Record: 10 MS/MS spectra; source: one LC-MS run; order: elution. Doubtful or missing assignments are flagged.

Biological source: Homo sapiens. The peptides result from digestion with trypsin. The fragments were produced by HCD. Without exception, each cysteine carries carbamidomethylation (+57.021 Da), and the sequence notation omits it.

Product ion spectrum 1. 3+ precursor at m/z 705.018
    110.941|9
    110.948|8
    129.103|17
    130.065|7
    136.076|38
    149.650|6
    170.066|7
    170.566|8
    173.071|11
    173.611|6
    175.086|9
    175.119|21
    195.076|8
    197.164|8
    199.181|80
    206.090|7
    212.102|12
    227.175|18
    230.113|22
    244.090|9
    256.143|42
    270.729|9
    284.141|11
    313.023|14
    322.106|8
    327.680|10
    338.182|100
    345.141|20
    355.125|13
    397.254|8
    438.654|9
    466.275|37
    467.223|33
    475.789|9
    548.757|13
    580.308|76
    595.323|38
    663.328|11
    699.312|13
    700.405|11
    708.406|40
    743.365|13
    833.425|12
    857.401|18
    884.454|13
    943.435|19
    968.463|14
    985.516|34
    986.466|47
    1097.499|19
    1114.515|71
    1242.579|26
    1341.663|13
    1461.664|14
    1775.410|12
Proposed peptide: KLLTQ[+0.9840]EWVQENYLEYR (possible) or KLLTQEWVQENYLEYR as its M+1 isotope (unlikely)
Ion assignments under the best match:
| m/z | ion |
|---|---|
| 175.119 | y1 +R |
| 338.182 | y2 +Y |
| 467.223 | y3 +E |
| 580.308 | y4 +L |
| 743.365 | y5 +Y |
| 986.466 | y7 +EN |
| 1114.515 | y8 +Q |
| 1097.499 | y8-NH3 |
| 548.757 | y8-H2O++ |
| 136.076 | immonium Y |

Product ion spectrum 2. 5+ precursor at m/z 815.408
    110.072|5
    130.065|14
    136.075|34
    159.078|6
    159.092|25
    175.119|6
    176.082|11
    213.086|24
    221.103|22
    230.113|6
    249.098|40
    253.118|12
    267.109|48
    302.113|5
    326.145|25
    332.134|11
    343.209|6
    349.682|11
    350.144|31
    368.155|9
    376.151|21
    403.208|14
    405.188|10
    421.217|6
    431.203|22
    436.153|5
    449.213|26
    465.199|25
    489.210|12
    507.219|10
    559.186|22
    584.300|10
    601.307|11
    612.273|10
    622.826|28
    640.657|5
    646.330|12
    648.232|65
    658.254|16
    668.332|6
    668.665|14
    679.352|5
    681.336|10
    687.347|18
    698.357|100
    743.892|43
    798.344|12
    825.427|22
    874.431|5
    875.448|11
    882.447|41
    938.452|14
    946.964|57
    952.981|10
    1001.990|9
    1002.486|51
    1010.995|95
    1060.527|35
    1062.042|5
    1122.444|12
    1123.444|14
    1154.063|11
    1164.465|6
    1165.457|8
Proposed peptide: EHTVYGEPRKLLTQDWVQENYLEYRQVPGSNPAR (probable)
Bonds covered: 14 of 33
Ion assignments:
| m/z | ion |
|---|---|
| 175.119 | y1 +R |
| 343.209 | y3 +PA |
| 601.307 | y6 +GSN |
| 698.357 | y7 +P |
| 349.682 | y7++ |
| 622.826 | y11++ |
| 687.347 | y12++ +E |
| 743.892 | y13++ +L |
| 825.427 | y14++ +Y |
| 882.447 | y15++ +N |
| 946.964 | y16++ +E |
| 1010.995 | y17++ +Q |
| 1060.527 | y18++ +V |
| 267.109 | b2 +EH |
| 368.155 | b3 +T |
| 681.336 | y7-NH3 |
| 938.452 | y16-NH3++ |
| 1001.990 | y17-H2O++ |
| 1002.486 | y17-NH3++ |
| 249.098 | b2-H2O |
| 350.144 | b3-H2O |
| 449.213 | b4-H2O |
| 612.273 | b5-H2O |
| 798.344 | b7-H2O |
| 875.448 | b15-H2O++ |
| 230.113 | TQ internal |
| 302.113 | DW internal |
| 110.072 | immonium H |
| 136.075 | immonium Y |
| 159.092 | immonium W |

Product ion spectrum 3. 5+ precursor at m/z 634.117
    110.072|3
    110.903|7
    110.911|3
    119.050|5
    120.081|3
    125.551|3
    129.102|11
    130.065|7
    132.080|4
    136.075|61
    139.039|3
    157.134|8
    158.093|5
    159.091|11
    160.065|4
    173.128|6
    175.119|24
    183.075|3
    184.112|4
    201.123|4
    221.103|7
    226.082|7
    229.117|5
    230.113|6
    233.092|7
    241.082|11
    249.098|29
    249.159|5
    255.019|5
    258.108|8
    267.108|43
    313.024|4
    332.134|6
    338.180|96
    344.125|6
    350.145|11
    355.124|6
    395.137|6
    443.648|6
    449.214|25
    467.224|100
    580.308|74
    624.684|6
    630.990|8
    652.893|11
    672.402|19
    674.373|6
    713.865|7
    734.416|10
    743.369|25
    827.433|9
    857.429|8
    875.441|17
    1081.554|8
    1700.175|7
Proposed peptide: EHTVYGEPRKLLTQDWVQENYLEYR (probable)
Bonds covered: 7 of 24
Ion assignments:
| m/z | ion |
|---|---|
| 175.119 | y1 +R |
| 338.180 | y2 +Y |
| 580.308 | y4 +LE |
| 743.369 | y5 +Y |
| 827.433 | y19+++ |
| 267.108 | b2 +EH |
| 467.224 | b4 +TV |
| 158.093 | y1-NH3 |
| 249.098 | b2-H2O |
| 350.145 | b3-H2O |
| 449.214 | b4-H2O |
| 875.441 | b15-H2O++ |
| 173.128 | TV-CO internal |
| 201.123 | TV internal |
| 230.113 | TQ internal |
| 258.108 | QE internal |
| 110.072 | immonium H |
| 136.075 | immonium Y |
| 159.091 | immonium W |

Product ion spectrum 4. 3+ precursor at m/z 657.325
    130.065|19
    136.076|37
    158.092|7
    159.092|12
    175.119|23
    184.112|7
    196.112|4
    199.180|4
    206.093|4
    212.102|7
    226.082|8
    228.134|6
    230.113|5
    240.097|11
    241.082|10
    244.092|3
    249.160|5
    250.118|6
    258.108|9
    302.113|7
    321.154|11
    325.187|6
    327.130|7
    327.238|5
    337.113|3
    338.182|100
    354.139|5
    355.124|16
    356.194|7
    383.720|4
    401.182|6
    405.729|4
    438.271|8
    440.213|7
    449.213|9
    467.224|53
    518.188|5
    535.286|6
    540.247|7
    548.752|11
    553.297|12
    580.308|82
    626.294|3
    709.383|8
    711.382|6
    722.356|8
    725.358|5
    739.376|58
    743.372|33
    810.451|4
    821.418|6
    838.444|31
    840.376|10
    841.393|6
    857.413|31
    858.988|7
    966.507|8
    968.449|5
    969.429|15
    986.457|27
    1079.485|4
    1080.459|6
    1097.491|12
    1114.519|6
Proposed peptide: LLTQDWVQENYLEYR (probable)
Bonds covered: 8 of 14
Ion assignments:
| m/z | ion |
|---|---|
| 175.119 | y1 +R |
| 338.182 | y2 +Y |
| 467.224 | y3 +E |
| 580.308 | y4 +L |
| 743.372 | y5 +Y |
| 857.413 | y6 +N |
| 986.457 | y7 +E |
| 1114.519 | y8 +Q |
| 158.092 | y1-NH3 |
| 321.154 | y2-NH3 |
| 449.213 | y3-H2O |
| 725.358 | y5-H2O |
| 968.449 | y7-H2O |
| 969.429 | y7-NH3 |
| 1097.491 | y8-NH3 |
| 548.752 | y8-H2O++ |
| 438.271 | b4-H2O |
| 553.297 | b5-H2O |
| 739.376 | b6-H2O |
| 838.444 | b7-H2O |
| 966.507 | b8-H2O |
| 199.180 | a2 |
| 212.102 | TQ-H2O internal |
| 228.134 | VQ internal |
| 230.113 | TQ internal |
| 240.097 | QE-H2O internal |
| 244.092 | QD internal |
| 258.108 | QE internal |
| 302.113 | DW internal |
| 401.182 | DWV internal |
| 136.076 | immonium Y |
| 159.092 | immonium W |

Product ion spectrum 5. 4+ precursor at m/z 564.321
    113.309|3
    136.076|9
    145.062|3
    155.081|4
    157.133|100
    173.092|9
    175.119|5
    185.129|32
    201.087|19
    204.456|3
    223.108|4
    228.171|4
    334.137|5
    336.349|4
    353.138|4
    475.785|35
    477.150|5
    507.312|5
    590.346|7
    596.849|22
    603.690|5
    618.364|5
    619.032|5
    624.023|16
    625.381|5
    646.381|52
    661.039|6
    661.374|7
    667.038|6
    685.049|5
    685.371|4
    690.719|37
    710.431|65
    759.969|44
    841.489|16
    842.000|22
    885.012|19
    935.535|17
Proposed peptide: ALAETSYVKVLEHVVRVNAR (confident)
Bonds covered: 11 of 19
Ion assignments:
| m/z | ion |
|---|---|
| 175.119 | y1 +R |
| 475.785 | y8++ |
| 596.849 | y10++ +LE |
| 646.381 | y11++ +V |
| 710.431 | y12++ +K |
| 759.969 | y13++ +V |
| 841.489 | y14++ +Y |
| 885.012 | y15++ +S |
| 590.346 | y15+++ |
| 935.535 | y16++ +T |
| 624.023 | y16+++ |
| 667.038 | y17+++ +E |
| 690.719 | y18+++ +A |
| 185.129 | b2 +AL |
| 157.133 | a2 |
| 228.171 | a3 |
| 173.092 | AE-CO internal |
| 201.087 | AE internal |
| 136.076 | immonium Y |

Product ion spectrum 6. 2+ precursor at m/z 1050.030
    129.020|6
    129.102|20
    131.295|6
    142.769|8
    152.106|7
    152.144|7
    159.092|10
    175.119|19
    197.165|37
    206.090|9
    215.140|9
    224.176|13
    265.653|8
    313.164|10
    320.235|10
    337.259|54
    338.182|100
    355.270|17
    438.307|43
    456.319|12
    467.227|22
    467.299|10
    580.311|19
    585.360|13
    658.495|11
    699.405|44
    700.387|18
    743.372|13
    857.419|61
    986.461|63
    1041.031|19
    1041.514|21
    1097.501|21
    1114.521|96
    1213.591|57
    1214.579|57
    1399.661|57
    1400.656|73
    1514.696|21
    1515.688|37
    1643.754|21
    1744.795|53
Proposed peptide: KLLTQ[+0.9840]DWVQENYLEYR (probable)
Bonds covered: 13 of 15
Ion assignments:
| m/z | ion |
|---|---|
| 175.119 | y1 +R |
| 338.182 | y2 +Y |
| 467.227 | y3 +E |
| 580.311 | y4 +L |
| 743.372 | y5 +Y |
| 857.419 | y6 +N |
| 986.461 | y7 +E |
| 1114.521 | y8 +Q |
| 1213.591 | y9 +V |
| 1399.661 | y10 +W |
| 1514.696 | y11 +D |
| 1643.754 | y12 +Q[+0.9840] |
| 1744.795 | y13 +T |
| 355.270 | b3 +KLL |
| 456.319 | b4 +T |
| 585.360 | b5 +Q[+0.9840] |
| 700.387 | b6 +D |
| 1097.501 | y8-NH3 |
| 224.176 | b2-H2O |
| 337.259 | b3-H2O |
| 438.307 | b4-H2O |
| 1041.031 | p-H2O++ |
| 1041.514 | p-NH3++ |
| 215.140 | LT internal |
| 159.092 | immonium W |
| 1400.656 | y10 isotope |
| 1515.688 | y11 isotope |

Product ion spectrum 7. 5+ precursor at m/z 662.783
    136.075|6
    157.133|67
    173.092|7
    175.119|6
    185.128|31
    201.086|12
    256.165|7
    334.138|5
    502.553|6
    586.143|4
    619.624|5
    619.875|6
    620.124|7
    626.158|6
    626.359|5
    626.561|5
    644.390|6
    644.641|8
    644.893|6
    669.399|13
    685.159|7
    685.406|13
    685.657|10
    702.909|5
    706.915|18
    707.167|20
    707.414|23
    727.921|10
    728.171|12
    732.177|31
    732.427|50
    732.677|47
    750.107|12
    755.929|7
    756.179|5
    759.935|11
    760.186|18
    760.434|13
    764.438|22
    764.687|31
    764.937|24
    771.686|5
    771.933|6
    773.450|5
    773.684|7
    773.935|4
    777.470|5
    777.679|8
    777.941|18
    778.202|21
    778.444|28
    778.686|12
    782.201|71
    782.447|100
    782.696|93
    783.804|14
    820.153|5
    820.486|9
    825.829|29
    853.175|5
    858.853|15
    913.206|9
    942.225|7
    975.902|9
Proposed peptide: ALAETSYVKVLEHVVRVNARVRIAYPSLR (probable)
Bonds covered: 10 of 28
Ion assignments:
| m/z | ion |
|---|---|
| 175.119 | y1 +R |
| 669.399 | y17+++ |
| 750.107 | y19+++ +LE |
| 825.829 | y21+++ +KV |
| 858.853 | y22+++ +V |
| 913.206 | y23+++ +Y |
| 942.225 | y24+++ +S |
| 975.902 | y25+++ +T |
| 185.128 | b2 +AL |
| 256.165 | b3 +A |
| 157.133 | a2 |
| 136.075 | immonium Y |

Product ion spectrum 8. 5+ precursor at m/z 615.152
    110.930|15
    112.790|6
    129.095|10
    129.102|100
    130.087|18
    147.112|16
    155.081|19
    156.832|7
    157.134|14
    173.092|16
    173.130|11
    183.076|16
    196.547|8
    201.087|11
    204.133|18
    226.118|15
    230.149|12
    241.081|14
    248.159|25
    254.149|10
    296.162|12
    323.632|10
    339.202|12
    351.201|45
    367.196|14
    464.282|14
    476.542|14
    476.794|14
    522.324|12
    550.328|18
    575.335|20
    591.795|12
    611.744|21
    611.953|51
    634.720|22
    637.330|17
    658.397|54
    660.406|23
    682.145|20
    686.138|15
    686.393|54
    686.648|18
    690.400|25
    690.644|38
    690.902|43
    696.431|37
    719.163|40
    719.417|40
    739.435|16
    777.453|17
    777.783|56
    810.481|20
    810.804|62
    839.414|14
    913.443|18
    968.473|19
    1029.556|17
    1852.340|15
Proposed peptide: EALSNKVDELAHFLLRKYRAKELVTK (probable)
Bonds covered: 8 of 25
Ion assignments:
| m/z | ion |
|---|---|
| 147.112 | y1 +K |
| 248.159 | y2 +T |
| 696.431 | y11++ |
| 634.720 | y15+++ |
| 658.397 | y16+++ +A |
| 777.453 | y19+++ +DEL |
| 810.481 | y20+++ +V |
| 201.087 | b2 +EA |
| 129.102 | y1-H2O |
| 130.087 | y1-NH3 |
| 230.149 | y2-H2O |
| 464.282 | y8-NH3++ |
| 183.076 | b2-H2O |
| 296.162 | b3-H2O |
| 839.414 | b8-H2O |
| 968.473 | b9-H2O |
| 173.092 | a2 |
| 611.744 | p-NH3^5 |

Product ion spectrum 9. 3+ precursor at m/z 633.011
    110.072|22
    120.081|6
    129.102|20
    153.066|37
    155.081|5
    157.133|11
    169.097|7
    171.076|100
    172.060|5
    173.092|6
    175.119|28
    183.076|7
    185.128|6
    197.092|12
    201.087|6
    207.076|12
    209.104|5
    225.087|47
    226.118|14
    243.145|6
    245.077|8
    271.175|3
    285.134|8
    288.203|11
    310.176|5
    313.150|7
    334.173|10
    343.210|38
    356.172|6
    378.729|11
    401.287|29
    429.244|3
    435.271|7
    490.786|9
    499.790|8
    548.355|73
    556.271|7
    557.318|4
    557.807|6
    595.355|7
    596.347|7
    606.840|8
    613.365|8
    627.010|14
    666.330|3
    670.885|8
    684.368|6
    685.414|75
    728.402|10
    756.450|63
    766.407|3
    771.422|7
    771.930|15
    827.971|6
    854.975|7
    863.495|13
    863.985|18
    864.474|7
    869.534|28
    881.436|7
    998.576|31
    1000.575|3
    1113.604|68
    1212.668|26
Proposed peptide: [+42.0106]-EALSNKVDELAHFLLR (confident)
Bonds covered: 14 of 15
Ion assignments:
| m/z | ion |
|---|---|
| 175.119 | y1 +R |
| 288.203 | y2 +L |
| 401.287 | y3 +L |
| 548.355 | y4 +F |
| 685.414 | y5 +H |
| 343.210 | y5++ |
| 756.450 | y6 +A |
| 378.729 | y6++ |
| 869.534 | y7 +L |
| 435.271 | y7++ |
| 998.576 | y8 +E |
| 499.790 | y8++ |
| 1113.604 | y9 +D |
| 1212.668 | y10 +V |
| 606.840 | y10++ |
| 670.885 | y11++ +K |
| 771.422 | y13++ +SN |
| 827.971 | y14++ +L |
| 172.060 | b1 +[+42.0106]-E |
| 271.175 | y2-NH3 |
| 490.786 | y8-H2O++ |
| 854.975 | y15-NH3++ |
| 225.087 | b2-H2O |
| 334.173 | b6-H2O++ |
| 766.407 | b7-H2O |
| 881.436 | b8-H2O |
| 666.330 | b12-H2O++ |
| 627.010 | p-H2O+++ |
| 157.133 | AL-CO internal |
| 185.128 | AL internal |
| 209.104 | AH internal |
| 243.145 | NK internal |
| 245.077 | DE internal |
| 285.134 | HF internal |
| 356.172 | AHF internal |
| 429.244 | SNKV internal |
| 110.072 | immonium H |
| 120.081 | immonium F |

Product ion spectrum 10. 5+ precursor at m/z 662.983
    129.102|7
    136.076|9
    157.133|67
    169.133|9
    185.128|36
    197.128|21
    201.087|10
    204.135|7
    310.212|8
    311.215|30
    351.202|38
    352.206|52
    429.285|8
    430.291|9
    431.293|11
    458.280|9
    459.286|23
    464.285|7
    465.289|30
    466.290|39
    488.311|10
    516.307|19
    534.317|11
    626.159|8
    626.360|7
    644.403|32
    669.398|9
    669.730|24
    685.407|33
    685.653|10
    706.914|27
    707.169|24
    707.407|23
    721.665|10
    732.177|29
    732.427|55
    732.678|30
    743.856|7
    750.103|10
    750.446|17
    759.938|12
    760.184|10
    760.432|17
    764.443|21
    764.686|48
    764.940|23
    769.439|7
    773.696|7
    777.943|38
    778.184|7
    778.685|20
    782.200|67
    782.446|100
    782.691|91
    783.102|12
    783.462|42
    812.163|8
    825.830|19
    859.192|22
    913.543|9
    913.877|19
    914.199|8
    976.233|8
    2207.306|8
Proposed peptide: ALAETSYVKVLEHVVRVNARVRIAYPSLR as its M+1 isotope (possible)
Ion assignments:
| m/z | ion |
|---|---|
| 669.398 | y17+++ |
| 750.103 | y19+++ +LE |
| 825.830 | y21+++ +KV |
| 185.128 | b2 +AL |
| 157.133 | a2 |
| 136.076 | immonium Y |
| 669.730 | y17+++ isotope |